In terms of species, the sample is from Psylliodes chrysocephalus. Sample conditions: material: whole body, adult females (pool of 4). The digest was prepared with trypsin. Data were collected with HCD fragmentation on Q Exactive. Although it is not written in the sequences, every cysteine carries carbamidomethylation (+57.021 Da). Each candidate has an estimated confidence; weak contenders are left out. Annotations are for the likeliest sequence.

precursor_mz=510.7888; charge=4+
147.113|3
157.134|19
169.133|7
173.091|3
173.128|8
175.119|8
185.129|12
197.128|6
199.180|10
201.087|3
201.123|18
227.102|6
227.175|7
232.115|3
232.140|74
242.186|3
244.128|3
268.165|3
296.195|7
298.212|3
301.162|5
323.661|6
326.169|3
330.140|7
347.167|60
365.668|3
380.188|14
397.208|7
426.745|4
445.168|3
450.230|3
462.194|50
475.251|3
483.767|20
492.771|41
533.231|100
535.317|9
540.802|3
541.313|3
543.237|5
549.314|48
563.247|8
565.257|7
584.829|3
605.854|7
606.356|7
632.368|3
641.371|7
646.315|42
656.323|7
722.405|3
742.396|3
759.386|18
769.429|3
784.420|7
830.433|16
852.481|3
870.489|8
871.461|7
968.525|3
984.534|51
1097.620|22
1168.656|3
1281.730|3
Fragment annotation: y1 +R at 175.119 | y2 +G at 232.140 | y3 +N(+0.98) at 347.167 | y4 +D at 462.194 | y5 +A at 533.231 | y6 +L at 646.315 | y6²⁺ at 323.661 | y8 +AL at 830.433 | b2 +IS at 201.123 | b8 at 870.489 | b9 +N at 984.534 | b9²⁺ at 492.771 | b10 +L at 1097.620 | b10²⁺ at 549.314 | b11²⁺ +L at 605.854 | b12 +A at 1281.730 | b12²⁺ at 641.371 | y3-NH3 at 330.140 | y4-NH3 at 445.168 | y14-H2O²⁺ at 742.396 | b3-H2O at 296.195 | b8-H2O at 852.481 | b8-H2O²⁺ at 426.745 | b9-H2O²⁺ at 483.767 | b10-NH3²⁺ at 540.802 | b12-H2O²⁺ at 632.368 | a2 at 173.128 | int LA-CO at 157.134 | int LA at 185.129 | int LL-CO at 199.180 | int PE at 227.102 | int LL at 227.175 | int LK at 242.186 | int LLA at 298.212 | int PETTN at 543.237 | int PETTNL at 656.323 | b11²⁺ M+1 at 606.356
Best match: ISLKPETTNLLALLADN(+0.98)GR (prob. 99%)
Modifications: deamidation on N17; Calculated mass: 2039.1263 Da; Error: -0.1 ppm; Intensity explained: 83%; Bond coverage: 12 of 18; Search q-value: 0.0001; Organism: Psylliodes chrysocephalus